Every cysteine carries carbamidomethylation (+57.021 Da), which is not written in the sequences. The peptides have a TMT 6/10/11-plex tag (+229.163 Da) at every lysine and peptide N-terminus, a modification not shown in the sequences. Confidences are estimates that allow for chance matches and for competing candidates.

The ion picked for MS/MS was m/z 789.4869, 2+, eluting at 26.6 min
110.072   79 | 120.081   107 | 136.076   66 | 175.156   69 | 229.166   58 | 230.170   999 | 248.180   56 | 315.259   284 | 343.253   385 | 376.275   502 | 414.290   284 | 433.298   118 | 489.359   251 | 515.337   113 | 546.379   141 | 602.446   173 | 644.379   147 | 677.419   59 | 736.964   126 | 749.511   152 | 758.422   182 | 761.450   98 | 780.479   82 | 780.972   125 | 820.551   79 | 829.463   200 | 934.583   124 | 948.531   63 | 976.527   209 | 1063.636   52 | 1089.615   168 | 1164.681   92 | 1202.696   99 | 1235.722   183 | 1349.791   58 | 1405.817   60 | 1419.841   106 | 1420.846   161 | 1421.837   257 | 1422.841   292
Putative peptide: IATENAFLLK
How sure: 0.99
Modified residues: only the fixed ones
Formula: C68[13C]8H126N14[15N]2O19
Theoretical neutral mass: 1576.9594 Da
Precursor error: -0.1 ppm
Bond coverage: 9 of 9
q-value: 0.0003
Measured neutral mass: 1576.959 Da
Fragment assignments: 230.170 tag ion, 376.275 y_1, 343.253 b_1, 315.259 a_1, 414.290 b_2, 489.359 y_2, 976.527 b_7, 829.463 b_6, 1235.722 y_9, 758.422 b_5, 602.446 y_3, 1089.615 b_8, 749.511 y_4, 644.379 b_4, 780.972 parent-NH3 2+, 934.583 y_6, 515.337 b_3, 120.081 imm(F), 1202.696 b_9, 1164.681 y_8, 780.479 parent-H2O 2+, 820.551 y_5, 948.531 a_7, 1063.636 y_7

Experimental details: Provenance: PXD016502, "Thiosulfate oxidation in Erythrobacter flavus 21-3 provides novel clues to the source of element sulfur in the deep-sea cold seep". Taxonomy: Qipengyuania flava. Recorded for this sample: strain: 21-3; genome: CP032228; material: cells; genotype: wild type; medium: 2216E marine broth in artificial seawater. Proteins were proteolysed with trypsin. Fragmentation was carried out by HCD, with Q Exactive Plus as the instrument.